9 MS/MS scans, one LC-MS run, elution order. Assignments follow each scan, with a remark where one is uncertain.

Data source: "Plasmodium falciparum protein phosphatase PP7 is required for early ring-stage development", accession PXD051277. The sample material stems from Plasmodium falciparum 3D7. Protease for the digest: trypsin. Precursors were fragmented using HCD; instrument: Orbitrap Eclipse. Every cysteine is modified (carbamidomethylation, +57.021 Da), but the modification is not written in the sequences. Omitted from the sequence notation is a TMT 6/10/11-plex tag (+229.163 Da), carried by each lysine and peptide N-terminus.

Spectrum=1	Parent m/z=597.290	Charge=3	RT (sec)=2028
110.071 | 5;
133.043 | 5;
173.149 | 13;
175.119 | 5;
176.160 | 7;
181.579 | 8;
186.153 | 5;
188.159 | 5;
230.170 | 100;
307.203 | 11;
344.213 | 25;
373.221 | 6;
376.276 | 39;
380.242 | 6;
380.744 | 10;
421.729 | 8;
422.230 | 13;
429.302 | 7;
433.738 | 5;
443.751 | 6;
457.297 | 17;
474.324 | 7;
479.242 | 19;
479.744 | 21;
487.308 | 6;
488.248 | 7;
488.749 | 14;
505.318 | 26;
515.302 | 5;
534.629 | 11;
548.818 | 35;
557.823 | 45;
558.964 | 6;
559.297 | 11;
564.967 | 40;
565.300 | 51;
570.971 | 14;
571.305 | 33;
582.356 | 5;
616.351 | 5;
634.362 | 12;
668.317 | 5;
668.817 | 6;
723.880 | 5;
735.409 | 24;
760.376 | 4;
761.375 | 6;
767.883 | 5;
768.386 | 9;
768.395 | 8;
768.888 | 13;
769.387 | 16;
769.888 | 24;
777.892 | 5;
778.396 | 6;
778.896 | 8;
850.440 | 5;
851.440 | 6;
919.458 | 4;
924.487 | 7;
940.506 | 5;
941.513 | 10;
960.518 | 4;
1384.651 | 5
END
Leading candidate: NLRCS(ph)DTEEK 99%
What each peak is:
  376.276 y1
  505.318 y2
  634.362 y3
  735.409 y4
  850.440 y5
  344.213 b1
  457.297 b2
  307.203 b3^2+
  487.308 y2-18
  616.351 y3-18
  919.458 y6-98
  421.729 b5-98^2+
  479.242 b6-98^2+
  429.302 a2
  133.043 imm C(cam)
  230.170 intact tag
  479.744 b6-98^2+ 13C
  851.440 y5 13C

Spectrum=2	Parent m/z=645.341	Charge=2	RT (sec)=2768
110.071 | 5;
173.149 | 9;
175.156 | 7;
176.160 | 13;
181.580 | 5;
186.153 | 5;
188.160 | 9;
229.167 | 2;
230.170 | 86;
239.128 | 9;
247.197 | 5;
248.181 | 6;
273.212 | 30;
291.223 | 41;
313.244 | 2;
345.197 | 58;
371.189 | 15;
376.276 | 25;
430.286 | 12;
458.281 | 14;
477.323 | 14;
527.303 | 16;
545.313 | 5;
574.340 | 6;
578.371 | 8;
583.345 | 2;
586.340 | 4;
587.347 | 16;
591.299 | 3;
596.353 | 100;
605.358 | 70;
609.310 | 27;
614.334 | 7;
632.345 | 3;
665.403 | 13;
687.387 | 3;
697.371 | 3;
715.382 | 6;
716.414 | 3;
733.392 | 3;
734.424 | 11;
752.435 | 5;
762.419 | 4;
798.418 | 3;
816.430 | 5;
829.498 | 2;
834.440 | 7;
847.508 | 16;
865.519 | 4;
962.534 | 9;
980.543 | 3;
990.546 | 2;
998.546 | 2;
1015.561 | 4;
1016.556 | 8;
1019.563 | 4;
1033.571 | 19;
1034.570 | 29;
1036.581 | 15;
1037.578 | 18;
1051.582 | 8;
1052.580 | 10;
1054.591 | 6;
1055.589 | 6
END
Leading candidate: DLS(ph)STTK 85% or DLSS(ph)TTK 10%
The site of the modification is ambiguous.
What each peak is (first sequence):
  376.276 y1
  477.323 y2
  578.371 y3
  665.403 y4
  345.197 b1
  458.281 b2
  734.424 y5-98
  847.508 y6-98
  527.303 b3-98
  614.334 b4-98
  715.382 b5-98
  816.430 b6-98
  430.286 a2
  596.353 parent-98^2+
  230.170 intact tag

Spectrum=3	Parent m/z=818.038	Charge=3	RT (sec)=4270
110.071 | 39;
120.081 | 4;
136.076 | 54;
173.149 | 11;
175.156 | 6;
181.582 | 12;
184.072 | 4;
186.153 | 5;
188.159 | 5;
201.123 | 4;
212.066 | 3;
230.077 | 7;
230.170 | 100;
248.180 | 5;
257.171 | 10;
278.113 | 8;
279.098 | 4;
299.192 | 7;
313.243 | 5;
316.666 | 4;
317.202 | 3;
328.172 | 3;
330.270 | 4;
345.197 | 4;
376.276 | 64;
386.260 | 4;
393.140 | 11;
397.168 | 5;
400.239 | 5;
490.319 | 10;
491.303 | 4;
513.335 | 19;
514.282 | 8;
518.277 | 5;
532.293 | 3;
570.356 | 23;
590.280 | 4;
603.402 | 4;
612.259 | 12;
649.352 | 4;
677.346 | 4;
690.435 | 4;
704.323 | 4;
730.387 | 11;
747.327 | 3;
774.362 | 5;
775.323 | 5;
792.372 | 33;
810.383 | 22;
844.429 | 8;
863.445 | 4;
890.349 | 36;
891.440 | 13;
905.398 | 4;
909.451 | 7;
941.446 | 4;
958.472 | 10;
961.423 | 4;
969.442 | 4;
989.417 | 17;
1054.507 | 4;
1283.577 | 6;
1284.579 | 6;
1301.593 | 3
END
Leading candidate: S(ph)TNYDVYNDLNNCGHK 60% or ST(ph)NYDVYNDLNNCGHK 35%
The site of the modification is ambiguous.
What each peak is (first sequence):
  376.276 y1
  513.335 y2
  257.171 y2^2+
  570.356 y3
  730.387 y4
  844.429 y5
  958.472 y6
  397.168 b1
  612.259 b3
  775.323 b4
  890.349 b5
  989.417 b6
  941.446 y6-17
  969.442 y14-17^2+
  400.239 b2-98
  514.282 b3-98
  677.346 b4-98
  792.372 b5-98
  891.440 b6-98
  1054.507 b7-98
  1283.577 b9-98
  747.327 a4
  961.423 a6
  230.077 ND internal
  278.113 NY internal
  279.098 YD internal
  393.140 NYD internal
  110.071 imm H
  136.076 imm Y
  230.170 intact tag
  1284.579 b9-98 13C

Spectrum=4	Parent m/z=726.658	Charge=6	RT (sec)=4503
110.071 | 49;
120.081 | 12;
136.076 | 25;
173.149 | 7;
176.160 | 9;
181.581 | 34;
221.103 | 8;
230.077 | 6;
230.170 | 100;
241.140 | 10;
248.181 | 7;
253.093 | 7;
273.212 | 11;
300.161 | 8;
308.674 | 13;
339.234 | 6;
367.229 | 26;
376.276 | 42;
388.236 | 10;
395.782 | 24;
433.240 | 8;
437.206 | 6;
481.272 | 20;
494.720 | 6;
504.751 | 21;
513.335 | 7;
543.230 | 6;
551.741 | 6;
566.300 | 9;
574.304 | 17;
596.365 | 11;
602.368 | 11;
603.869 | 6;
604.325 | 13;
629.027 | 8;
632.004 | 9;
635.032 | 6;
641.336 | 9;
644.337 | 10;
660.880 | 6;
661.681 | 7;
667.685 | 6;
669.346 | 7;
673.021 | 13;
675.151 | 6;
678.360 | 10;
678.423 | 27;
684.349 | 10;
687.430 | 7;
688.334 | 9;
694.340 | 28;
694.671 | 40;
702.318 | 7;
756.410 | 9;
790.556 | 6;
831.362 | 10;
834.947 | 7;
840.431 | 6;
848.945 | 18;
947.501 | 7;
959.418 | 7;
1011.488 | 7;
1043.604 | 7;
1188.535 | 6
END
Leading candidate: HNYNDDNM(ox)FNDQHNS(ph)IHTDMEHDNSVDGKK 35% or HNYNDDNMFNDQHNS(ph)IHTDM(ox)EHDNSVDGKK 25% or HNYNDDNM(ox)FNDQHNSIHT(ph)DMEHDNSVDGKK 20% or HNYNDDNM(ox)FNDQHNSIHTDMEHDNS(ph)VDGKK 5%
The site of the modification is ambiguous.
What each peak is (first sequence):
  376.276 y1
  790.556 y3
  395.782 y3^2+
  660.880 y8^2+
  367.229 b1
  481.272 b2
  241.140 b2^2+
  644.337 b3
  437.206 b5^2+
  494.720 b6^2+
  551.741 b7^2+
  543.230 b7-17^2+
  339.234 a1
  110.071 imm H
  120.081 imm F
  136.076 imm Y
  230.170 intact tag

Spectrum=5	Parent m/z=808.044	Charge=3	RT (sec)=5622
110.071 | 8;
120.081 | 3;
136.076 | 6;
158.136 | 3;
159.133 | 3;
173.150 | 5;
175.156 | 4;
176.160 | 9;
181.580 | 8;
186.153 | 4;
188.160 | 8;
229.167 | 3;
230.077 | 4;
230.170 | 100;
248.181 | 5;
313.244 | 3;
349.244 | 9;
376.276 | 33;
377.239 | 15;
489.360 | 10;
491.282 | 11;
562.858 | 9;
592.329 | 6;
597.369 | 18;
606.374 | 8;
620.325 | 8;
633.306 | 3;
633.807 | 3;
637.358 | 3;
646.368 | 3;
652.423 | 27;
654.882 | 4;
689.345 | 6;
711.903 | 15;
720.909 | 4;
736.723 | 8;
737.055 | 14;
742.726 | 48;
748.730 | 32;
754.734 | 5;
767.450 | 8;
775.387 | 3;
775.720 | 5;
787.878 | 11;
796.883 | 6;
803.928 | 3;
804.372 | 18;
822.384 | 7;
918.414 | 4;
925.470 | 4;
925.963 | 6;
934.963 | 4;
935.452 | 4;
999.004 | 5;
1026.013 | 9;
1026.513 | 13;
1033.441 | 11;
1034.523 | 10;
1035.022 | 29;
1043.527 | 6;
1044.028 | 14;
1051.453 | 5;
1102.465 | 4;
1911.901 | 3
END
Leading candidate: FNES(ph)DNDS(ph)KDYLK 99%
What each peak is:
  376.276 y1
  489.360 y2
  652.423 y3
  767.450 y4
  562.858 y5^2+
  377.239 b1
  491.282 b2
  620.325 b3
  597.369 y6-98^2+
  654.882 y7-98^2+
  711.903 y8-98^2+
  689.345 b4-98
  804.372 b5-98
  918.414 b6-98
  1033.441 b7-98
  349.244 a1
  592.329 a3
  775.387 parent-98^3+
  120.081 imm F
  136.076 imm Y
  230.170 intact tag
  775.720 parent-98^3+ 13C

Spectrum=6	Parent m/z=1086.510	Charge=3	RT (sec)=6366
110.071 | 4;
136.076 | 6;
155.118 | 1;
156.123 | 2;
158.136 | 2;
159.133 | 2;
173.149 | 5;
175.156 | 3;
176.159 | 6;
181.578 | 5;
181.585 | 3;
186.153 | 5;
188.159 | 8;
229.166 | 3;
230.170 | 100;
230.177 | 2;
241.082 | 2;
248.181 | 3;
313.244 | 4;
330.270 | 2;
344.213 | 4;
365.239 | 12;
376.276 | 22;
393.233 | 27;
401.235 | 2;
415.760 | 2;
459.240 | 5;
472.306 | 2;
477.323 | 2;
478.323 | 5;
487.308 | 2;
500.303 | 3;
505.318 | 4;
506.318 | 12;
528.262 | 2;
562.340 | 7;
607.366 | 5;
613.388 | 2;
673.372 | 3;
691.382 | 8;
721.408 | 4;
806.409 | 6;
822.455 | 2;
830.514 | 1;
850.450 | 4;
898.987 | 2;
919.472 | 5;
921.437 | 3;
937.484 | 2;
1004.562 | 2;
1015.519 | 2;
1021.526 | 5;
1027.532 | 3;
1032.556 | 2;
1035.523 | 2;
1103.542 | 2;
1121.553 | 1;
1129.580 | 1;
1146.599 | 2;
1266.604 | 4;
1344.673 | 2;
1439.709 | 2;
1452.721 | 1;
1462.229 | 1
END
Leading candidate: YITNES(ph)INYEKYS(ph)IDDEGEK 55% or YITNESINY(ph)EKYS(ph)IDDEGEK 20% or YITNES(ph)INY(ph)EKYSIDDEGEK 15%
The site of the modification is ambiguous.
What each peak is (first sequence):
  376.276 y1
  505.318 y2
  562.340 y3
  691.382 y4
  806.409 y5
  921.437 y6
  393.233 b1
  506.318 b2
  607.366 b3
  721.408 b4
  850.450 b5
  487.308 y2-18
  673.372 y4-18
  1103.542 y8-98
  1266.604 y9-98
  1015.519 y13-98^2+
  919.472 b6-98
  1032.556 b7-98
  1146.599 b8-98
  365.239 a1
  478.323 a2
  822.455 a5
  136.076 imm Y
  230.170 intact tag

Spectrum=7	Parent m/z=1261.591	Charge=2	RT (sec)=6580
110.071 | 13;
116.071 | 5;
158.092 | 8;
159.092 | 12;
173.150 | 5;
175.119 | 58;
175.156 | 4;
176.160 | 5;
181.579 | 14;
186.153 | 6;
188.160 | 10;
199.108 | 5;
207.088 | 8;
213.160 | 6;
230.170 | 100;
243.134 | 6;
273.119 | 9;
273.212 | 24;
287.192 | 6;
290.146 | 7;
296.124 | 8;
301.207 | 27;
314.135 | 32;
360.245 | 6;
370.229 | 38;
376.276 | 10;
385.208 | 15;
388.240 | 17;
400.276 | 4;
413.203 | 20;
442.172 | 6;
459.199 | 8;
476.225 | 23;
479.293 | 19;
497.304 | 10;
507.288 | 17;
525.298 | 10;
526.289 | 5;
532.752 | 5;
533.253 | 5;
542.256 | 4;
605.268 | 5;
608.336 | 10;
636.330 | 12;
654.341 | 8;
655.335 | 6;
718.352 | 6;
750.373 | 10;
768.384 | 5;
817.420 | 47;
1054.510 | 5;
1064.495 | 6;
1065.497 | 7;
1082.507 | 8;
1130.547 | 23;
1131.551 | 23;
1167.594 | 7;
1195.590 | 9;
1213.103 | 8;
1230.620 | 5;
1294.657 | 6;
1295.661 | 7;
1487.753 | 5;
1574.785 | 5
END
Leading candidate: ASHENTSGS(ph)LVPTDVLEWDR 40% or ASHENTS(ph)GSLVPTDVLEWDR 30% or ASHENT(ph)SGSLVPTDVLEWDR 30%
The site of the modification is ambiguous.
What each peak is (first sequence):
  175.119 y1
  290.146 y2
  476.225 y3
  605.268 y4
  718.352 y5
  817.420 y6
  1130.547 y9
  301.207 b1
  388.240 b2
  525.298 b3
  654.341 b4
  768.384 b5
  158.092 y1-17
  273.119 y2-17
  459.199 y3-17
  370.229 b2-18
  507.288 b3-18
  636.330 b4-18
  750.373 b5-18
  1082.507 b9-98
  1195.590 b10-98
  1294.657 b11-98
  273.212 a1
  360.245 a2
  497.304 a3
  199.108 PT internal
  213.160 LV internal
  243.134 LE internal
  296.124 PTD-18 internal
  314.135 PTD internal
  413.203 VPTD internal
  526.289 PTDVL internal
  655.335 PTDVLE internal
  110.071 imm H
  159.092 imm W
  230.170 intact tag
  1131.551 y9 13C
  1295.661 b11-98 13C

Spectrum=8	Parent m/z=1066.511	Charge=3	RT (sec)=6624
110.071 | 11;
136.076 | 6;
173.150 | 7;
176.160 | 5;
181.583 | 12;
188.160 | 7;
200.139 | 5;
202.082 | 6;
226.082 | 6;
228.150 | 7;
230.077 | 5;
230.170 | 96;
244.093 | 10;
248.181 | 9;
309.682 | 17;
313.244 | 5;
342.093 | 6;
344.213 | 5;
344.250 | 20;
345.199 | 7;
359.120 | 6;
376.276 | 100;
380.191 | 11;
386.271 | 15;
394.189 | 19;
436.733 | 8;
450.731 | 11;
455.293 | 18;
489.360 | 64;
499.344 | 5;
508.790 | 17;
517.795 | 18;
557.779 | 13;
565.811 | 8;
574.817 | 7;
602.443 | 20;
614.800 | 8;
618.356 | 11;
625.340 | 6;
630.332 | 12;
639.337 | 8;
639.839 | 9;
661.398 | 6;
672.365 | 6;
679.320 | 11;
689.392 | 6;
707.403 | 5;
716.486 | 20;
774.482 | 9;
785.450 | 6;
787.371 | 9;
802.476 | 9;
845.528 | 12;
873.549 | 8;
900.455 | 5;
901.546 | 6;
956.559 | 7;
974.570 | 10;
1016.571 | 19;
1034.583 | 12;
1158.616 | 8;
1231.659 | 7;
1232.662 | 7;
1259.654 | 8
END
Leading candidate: RS(ph)YALVDNEVGNSNIS(ph)DEENIIK 75% or RS(ph)YALVDNEVGNS(ph)NISDEENIIK 20%
The site of the modification is ambiguous.
What each peak is (first sequence):
  376.276 y1
  489.360 y2
  602.443 y3
  716.486 y4
  845.528 y5
  974.570 y6
  386.271 b1
  787.371 b4
  394.189 b4^2+
  900.455 b5
  450.731 b5^2+
  557.779 b7^2+
  614.800 b8^2+
  679.320 b9^2+
  956.559 y6-18
  1158.616 y8-98
  455.293 b2-98
  228.150 b2-98^2+
  618.356 b3-98
  309.682 b3-98^2+
  689.392 b4-98
  345.199 b4-98^2+
  802.476 b5-98
  901.546 b6-98
  1016.571 b7-98
  508.790 b7-98^2+
  565.811 b8-98^2+
  1259.654 b9-98
  630.332 b9-98^2+
  202.082 NS internal
  226.082 NE-18 internal
  230.077 DN internal
  244.093 NE internal
  359.120 DNE internal
  136.076 imm Y
  230.170 intact tag

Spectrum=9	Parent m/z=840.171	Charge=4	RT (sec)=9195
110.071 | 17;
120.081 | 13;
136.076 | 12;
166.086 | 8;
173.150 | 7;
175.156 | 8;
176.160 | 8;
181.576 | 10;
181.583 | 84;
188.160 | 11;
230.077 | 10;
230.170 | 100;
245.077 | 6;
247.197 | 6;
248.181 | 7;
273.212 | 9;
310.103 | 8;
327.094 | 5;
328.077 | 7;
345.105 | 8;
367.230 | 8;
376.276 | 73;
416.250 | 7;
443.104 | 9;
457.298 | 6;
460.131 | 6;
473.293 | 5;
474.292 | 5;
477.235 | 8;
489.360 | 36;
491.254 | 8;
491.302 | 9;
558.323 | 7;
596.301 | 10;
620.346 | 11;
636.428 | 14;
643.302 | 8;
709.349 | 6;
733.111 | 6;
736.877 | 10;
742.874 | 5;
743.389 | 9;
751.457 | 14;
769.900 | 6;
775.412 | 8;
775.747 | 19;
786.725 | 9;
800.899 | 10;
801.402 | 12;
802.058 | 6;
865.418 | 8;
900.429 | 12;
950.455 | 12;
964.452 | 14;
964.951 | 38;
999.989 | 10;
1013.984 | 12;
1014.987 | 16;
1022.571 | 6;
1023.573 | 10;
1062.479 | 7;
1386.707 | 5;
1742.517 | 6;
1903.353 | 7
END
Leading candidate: HNDQMKEEEES(ph)EVVLGDVDFLK 90%
What each peak is:
  376.276 y1
  489.360 y2
  636.428 y3
  751.457 y4
  1022.571 y7
  367.230 b1
  596.301 b3
  1062.479 b13^2+
  999.989 y15-18^2+
  110.071 imm H
  120.081 imm F
  230.170 intact tag